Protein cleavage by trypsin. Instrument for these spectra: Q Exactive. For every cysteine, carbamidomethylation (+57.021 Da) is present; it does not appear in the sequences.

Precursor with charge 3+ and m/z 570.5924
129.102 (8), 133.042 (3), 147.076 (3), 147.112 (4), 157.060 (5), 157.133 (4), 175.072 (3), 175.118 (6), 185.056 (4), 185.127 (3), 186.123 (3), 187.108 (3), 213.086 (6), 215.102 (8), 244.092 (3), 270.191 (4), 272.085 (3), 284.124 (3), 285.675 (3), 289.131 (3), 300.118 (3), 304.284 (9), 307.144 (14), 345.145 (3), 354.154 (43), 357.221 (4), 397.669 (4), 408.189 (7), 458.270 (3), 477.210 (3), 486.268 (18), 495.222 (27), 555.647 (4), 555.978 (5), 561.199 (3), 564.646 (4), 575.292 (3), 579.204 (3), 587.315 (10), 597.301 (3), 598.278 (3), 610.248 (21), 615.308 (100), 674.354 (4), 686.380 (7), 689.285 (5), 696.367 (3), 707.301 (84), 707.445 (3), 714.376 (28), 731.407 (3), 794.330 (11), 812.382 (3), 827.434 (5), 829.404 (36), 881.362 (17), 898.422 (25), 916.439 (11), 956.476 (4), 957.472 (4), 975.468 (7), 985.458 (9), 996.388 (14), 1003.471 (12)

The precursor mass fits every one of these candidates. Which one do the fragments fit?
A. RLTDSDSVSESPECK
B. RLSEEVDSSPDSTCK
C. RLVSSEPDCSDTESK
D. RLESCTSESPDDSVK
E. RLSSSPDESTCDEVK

B
How many b and y ions match? 5 for A, 19 for B, 2 for C, 4 for D and 3 for E.

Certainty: high, 99%
Peaks accounted for: 129.102 y1-H2O, 133.042 Imm-C(cam), 147.076 int SS-CO, 147.112 y1, 157.060 int SS-H2O, 175.072 int SS, 187.108 int VD-CO, 213.086 int PD, 215.102 int VD, 270.191 b2, 289.131 y2-H2O, 300.118 int SPD, 307.144 y2, 345.145 y6-H2O++, 354.154 y6++, 357.221 b3, 397.669 y7++, 408.189 y3, 458.270 a4, 477.210 y4-H2O, 486.268 b4, 495.222 y4, 561.199 int PDSTC, 587.315 a5, 597.301 b5-H2O, 598.278 b5-NH3, 610.248 y5, 615.308 b5, 686.380 a6, 689.285 y6-H2O, 696.367 b6-H2O, 707.301 y6, 714.376 b6, 794.330 y7, 812.382 b7-NH3, 829.404 b7, 881.362 y8, 898.422 b8-H2O, 916.439 b8, 975.468 a9, 985.458 b9-H2O, 996.388 y9, 1003.471 b9